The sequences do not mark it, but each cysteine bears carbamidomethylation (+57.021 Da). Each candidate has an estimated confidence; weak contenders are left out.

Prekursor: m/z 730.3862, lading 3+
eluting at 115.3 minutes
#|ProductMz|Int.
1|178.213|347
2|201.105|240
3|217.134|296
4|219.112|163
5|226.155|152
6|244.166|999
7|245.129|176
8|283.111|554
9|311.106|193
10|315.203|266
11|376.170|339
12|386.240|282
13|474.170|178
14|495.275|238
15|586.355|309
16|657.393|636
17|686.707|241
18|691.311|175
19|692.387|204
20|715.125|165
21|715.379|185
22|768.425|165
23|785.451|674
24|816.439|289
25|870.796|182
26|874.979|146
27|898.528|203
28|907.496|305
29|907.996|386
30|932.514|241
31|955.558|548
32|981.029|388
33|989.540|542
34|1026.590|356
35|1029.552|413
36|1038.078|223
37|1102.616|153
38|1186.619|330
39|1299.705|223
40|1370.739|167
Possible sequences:
1. MPFSEVKALCAGLQATVAAPK, 0.99
Modifications: only the fixed ones
Theoretical neutral mass: 2188.1384 Da
Precursor error: -0.8 ppm
Residues whose order the peaks leave open: S4-V6, T16-V17, P20-K21
Labelled peaks: 244.166 y2, 315.203 y3, 386.240 y4, 586.355 y6, 657.393 y7, 785.451 y8, 898.528 y9, 955.558 y10, 1026.590 y11, 1186.619 y12, 1299.705 y13, 1370.739 y14, 907.496 y18 2+, 981.029 y19 2+, 1029.552 y20 2+, 686.707 y20 3+, 376.170 b3, 691.311 b6, 226.155 y2-H2O, 768.425 y8-NH3, 201.105 a2, 217.134 internal-PF-CO, 245.129 internal-PF, 907.996 y18 2+ iso1

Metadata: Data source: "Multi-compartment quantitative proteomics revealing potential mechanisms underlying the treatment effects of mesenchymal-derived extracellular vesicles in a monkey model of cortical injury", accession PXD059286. Organism of origin: Macaca mulatta. Sample conditions: material: depleted plasma; health: cortical injury of primary motor cortex; time: 14 days after injury (before second infusion). Digestion enzyme: trypsin. Instrument used: Orbitrap Fusion Lumos. Fragmentation used: HCD.